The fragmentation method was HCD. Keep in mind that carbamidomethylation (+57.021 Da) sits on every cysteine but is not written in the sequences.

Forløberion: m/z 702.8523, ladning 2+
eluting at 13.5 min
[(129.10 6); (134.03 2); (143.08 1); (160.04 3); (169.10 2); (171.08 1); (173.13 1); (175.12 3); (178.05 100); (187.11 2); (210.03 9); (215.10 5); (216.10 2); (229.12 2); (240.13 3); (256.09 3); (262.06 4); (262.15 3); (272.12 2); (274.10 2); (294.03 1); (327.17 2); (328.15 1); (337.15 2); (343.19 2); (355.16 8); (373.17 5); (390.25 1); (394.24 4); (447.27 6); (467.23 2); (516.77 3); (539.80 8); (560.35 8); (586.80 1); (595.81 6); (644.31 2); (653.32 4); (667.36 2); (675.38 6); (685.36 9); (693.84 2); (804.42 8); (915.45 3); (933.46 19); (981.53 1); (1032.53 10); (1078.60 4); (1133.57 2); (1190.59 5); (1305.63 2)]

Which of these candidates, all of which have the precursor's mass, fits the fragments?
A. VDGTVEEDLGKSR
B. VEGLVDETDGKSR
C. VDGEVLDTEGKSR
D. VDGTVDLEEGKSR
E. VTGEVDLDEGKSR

Answer: A (VDGTVEEDLGKSR).

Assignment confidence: secure
Fragment assignments:
175.12  y1
187.11  a2
215.10  b2
229.12  int. VE
256.09  int. DGT-H2O
262.15  y2
272.12  b3
274.10  int. DGT
355.16  b4-H2O
373.17  b4
390.25  y3
447.27  y4
467.23  y8 2+
516.77  y9 2+
560.35  y5
586.80  y11-H2O 2+
595.81  y11 2+
644.31  y12-H2O 2+
653.32  y12 2+
675.38  y6
693.84  parent-H2O 2+
804.42  y7
915.45  y8-H2O
933.46  y8
1032.53  y9
1133.57  y10
1190.59  y11
1305.63  y12